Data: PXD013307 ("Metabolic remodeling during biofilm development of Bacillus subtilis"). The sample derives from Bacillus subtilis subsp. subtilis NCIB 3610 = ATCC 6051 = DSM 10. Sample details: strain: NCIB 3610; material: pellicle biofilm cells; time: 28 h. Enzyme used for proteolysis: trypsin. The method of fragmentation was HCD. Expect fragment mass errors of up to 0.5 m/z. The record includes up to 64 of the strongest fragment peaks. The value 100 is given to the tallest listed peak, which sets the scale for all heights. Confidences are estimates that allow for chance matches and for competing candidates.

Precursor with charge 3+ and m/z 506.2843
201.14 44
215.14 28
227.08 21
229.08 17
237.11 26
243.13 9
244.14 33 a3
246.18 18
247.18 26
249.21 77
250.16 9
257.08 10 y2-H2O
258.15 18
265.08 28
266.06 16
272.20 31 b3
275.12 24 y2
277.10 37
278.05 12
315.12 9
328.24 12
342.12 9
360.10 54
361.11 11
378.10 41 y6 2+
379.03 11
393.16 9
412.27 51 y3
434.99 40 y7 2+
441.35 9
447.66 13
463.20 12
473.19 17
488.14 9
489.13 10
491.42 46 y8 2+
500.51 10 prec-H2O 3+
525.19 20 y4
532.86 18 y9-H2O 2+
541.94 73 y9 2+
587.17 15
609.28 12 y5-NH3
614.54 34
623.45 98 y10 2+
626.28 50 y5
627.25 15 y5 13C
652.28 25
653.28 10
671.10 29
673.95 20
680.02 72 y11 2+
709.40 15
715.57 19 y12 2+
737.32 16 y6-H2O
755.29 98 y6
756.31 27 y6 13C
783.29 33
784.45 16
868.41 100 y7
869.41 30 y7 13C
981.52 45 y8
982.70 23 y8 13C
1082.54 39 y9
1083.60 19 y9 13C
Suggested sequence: SALYTLLETLHQK (99%)
Modified residues: none | Calculated mass: 1515.8297 Da | Precursor mass error: +0.9 ppm | Matched intensity: 58% | Observed mass: 1515.831 Da | Order not fixed by the main ion series: Q12-K13